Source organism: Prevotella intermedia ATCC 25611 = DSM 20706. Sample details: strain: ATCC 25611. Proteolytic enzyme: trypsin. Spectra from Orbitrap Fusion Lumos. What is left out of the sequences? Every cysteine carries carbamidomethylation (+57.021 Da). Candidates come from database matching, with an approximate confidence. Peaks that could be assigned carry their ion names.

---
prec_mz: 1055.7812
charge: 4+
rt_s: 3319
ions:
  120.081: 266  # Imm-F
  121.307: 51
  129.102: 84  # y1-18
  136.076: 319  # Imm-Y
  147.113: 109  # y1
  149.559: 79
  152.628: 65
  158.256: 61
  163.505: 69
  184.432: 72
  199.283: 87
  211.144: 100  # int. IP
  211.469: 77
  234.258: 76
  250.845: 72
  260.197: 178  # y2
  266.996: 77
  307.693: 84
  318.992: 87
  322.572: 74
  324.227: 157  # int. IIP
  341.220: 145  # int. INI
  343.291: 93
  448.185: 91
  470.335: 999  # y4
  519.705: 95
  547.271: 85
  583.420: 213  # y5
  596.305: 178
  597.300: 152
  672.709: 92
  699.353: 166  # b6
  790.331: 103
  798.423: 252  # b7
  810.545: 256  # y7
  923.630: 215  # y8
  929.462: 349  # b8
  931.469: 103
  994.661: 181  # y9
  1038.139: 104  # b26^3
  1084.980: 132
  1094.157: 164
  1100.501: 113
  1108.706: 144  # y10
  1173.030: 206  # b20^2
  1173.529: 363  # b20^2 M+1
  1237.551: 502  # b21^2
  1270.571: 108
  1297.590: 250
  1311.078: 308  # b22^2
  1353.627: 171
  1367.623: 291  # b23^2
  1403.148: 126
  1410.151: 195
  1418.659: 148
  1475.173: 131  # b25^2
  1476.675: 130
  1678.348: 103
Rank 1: RQNSNVVMYTLTTDDGRYDDEFLTNYNAINIIPLLK (90%)
Elemental formula: C186H291N49O61S; Theoretical neutral mass: 4219.0896 Da; Bonds covered: 16 of 35